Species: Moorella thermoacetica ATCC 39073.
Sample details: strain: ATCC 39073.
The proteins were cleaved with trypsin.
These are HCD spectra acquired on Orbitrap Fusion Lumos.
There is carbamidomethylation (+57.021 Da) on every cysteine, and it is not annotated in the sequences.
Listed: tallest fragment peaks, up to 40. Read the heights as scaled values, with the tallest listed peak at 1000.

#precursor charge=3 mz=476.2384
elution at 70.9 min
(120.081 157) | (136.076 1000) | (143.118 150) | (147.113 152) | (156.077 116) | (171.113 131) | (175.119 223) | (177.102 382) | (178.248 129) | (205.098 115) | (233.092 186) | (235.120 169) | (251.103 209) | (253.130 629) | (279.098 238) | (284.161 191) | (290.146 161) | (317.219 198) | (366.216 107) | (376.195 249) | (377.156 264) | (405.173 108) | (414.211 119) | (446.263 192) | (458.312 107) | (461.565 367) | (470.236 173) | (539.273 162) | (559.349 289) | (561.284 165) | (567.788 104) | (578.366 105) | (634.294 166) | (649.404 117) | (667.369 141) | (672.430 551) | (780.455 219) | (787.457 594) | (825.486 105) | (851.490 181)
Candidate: GFTPDIAAGTAVIR with a calcium ion in place of two protons (+37.947 Da) (unlocalised)
Confidence in the match: possible
Observed mass: 1425.693 Da
Peak assignments: a2 177.102, y5 559.349, y1 175.119, p-H2O+++ 470.236, y11++ 561.284, imm(F) 120.081, b2 205.098, y4 458.312